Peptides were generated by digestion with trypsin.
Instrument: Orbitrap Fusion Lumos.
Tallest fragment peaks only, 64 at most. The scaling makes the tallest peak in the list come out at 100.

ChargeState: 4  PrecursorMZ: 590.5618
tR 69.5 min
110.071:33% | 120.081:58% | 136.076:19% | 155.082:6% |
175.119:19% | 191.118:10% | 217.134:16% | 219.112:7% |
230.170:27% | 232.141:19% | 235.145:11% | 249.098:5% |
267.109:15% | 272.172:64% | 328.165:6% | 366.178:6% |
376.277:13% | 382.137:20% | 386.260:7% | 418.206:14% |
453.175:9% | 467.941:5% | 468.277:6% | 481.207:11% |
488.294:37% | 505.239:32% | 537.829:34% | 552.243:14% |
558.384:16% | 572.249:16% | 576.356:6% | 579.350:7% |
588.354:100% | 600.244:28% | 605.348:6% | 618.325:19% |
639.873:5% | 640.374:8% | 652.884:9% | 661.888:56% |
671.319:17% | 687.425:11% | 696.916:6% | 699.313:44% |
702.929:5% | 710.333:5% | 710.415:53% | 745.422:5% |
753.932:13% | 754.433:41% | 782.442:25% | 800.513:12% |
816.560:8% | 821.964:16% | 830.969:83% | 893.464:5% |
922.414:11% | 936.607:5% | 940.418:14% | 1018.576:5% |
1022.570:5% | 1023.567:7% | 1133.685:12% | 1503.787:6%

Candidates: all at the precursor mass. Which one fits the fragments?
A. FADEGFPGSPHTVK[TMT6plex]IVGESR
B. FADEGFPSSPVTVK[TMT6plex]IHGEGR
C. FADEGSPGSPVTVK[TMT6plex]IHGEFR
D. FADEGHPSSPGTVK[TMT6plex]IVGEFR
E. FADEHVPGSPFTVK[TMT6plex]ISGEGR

E, peptide FADEHVPGSPFTVK[TMT6plex]ISGEGR. The counts of b and y ions that match are 2 for A, 4 for B, 2 for C, 2 for D and 17 for E.

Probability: 0.99
Assigned peaks: 110.071 = Imm-H | 120.081 = Imm-F | 155.082 = internal PG | 175.119 = y1 | 191.118 = a2 | 219.112 = b2 | 230.170 = cleaved tag | 232.141 = y2 | 249.098 = internal EH-H2O | 267.109 = internal EH | 366.178 = internal EHV | 382.137 = internal DEH | 418.206 = y4 | 453.175 = internal ADEH | 481.207 = internal DEHV | 488.294 = y7++ | 505.239 = y5 | 537.829 = y8++ | 558.384 = internal TVK[TMT6plex] | 572.249 = a5 | 579.350 = y9-H2O++ | 588.354 = y9++ | 600.244 = b5 | 618.325 = y6 | 652.884 = y10-H2O++ | 661.888 = y10++ | 671.319 = a6 | 699.313 = b6 | 710.415 = y11++ | 745.422 = y12-NH3++ | 753.932 = y12++ | 782.442 = y13++ | 821.964 = y14-H2O++ | 830.969 = y14++ | 922.414 = b9-H2O | 940.418 = b9